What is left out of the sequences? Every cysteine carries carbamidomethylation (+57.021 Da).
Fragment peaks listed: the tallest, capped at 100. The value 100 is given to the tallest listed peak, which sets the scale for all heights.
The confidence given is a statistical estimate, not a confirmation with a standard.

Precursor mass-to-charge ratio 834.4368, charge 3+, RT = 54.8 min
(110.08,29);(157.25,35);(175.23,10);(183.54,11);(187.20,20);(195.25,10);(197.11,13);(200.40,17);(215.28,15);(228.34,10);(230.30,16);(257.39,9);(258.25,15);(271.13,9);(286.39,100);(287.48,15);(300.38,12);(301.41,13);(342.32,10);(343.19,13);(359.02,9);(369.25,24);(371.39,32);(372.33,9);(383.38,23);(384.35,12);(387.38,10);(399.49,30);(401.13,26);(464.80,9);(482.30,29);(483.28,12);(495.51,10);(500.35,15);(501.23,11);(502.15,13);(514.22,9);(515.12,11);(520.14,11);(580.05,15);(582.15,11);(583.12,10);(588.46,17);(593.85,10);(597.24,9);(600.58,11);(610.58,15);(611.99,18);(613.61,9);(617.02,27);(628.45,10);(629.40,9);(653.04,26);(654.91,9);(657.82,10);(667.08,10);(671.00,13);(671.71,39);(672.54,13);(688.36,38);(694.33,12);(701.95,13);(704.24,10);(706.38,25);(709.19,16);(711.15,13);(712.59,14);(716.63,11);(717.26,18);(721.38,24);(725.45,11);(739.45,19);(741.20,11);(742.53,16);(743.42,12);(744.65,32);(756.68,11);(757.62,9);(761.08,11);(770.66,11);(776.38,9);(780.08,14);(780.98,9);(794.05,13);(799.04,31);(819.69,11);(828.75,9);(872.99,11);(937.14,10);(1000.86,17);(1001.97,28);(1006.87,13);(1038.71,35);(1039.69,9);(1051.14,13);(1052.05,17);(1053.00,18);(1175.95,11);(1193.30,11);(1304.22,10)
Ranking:
1. VGELTQEANALAAGHPAQAPAINTR selected as M+1 [75%]
2. VGELTQEAN(deam)ALAAGHPAQAPAINTR [10%]
Source protein: Spectrin beta chain (Sptbn2, Q68FG2); Location: 1015-1039
Assignments (top candidate):
110.08,immonium H
157.25,b2
175.23,y1
258.25,a3 or y2-H2O
286.39,b3
399.49,b4
500.35,b5
610.58,b6-H2O
617.02,y12 2+
628.45,b6
671.71,y6
672.54,y6 isotope
688.36,y14 2+
742.53,y7
744.65,y15 2+
780.08,y16 2+
937.14,y19 2+
1038.71,y10
1039.69,y10 isotope
1175.95,y11

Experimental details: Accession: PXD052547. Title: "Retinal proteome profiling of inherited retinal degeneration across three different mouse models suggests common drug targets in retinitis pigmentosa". The sample derives from Mus musculus. Conditions of this sample: material: retina; genotype: RhoP23H/WT heterozygous; health: retinitis pigmentosa model (autosomal dominant). Enzymatic digestion was performed using trypsin. Data were collected with HCD fragmentation on Orbitrap Fusion Lumos. Low-resolution MS/MS; allow 0.5 m/z on fragment masses.